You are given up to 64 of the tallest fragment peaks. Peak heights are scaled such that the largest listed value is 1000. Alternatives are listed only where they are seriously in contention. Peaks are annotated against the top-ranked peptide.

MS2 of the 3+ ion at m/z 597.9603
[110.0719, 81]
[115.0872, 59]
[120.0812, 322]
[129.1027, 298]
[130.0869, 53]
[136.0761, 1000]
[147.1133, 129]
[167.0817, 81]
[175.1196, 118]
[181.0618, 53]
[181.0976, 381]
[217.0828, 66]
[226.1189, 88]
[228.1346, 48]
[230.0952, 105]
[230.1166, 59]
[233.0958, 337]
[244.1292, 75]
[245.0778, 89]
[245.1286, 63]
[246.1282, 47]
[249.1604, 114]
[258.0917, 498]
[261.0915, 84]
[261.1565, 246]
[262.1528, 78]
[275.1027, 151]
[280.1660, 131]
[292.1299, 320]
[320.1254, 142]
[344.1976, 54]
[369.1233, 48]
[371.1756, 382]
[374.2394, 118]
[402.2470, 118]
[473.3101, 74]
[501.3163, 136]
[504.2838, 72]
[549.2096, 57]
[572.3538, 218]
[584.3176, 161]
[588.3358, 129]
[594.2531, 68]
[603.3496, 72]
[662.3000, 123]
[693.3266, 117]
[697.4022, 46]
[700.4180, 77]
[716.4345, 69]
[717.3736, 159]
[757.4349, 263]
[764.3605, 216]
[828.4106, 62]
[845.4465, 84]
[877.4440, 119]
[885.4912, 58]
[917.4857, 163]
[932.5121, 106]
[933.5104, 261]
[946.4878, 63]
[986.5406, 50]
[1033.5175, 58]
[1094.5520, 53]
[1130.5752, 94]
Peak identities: 147.1133: y1 +K, 261.1565: y2 +N, 374.2394: y3 +I, 473.3101: y4 +V, 588.3358: y5 +D, 717.3736: y6 +E, 845.4465: y7 +Q, 946.4878: y8 +T, 1033.5175: y9 +S, 1130.5752: y10 +P, 292.1299: b2 +YQ, 549.2096: b4 +PC[Carbamidomethyl], 662.3000: b5 +L, 129.1027: y1-H2O, 130.0869: y1-NH3, 244.1292: y2-NH3, 828.4106: y7-NH3, 275.1027: b2-NH3, 371.1756: b3-H2O, 136.0761: imm(Y)
Proposed sequence: YQPC[Carbamidomethyl]LPSTQEDVINK 0.99
Molecular formula: C77H122N20O27S; Matched intensity: 40%; Bond coverage: 12 of 14; Source protein: Elongation factor G, mitochondrial (GFM1, Q96RP9); Precursor neutral mass: 1790.859 Da; Order not shown by the fragments: Y1-Q2, P3-C4

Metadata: The biological material was derived from Homo sapiens. Conditions of this sample: strain: HEK293T; material: cells; method: Q Exactive, data-dependent MS/MS. The protease used was trypsin. Fragmentation used: HCD.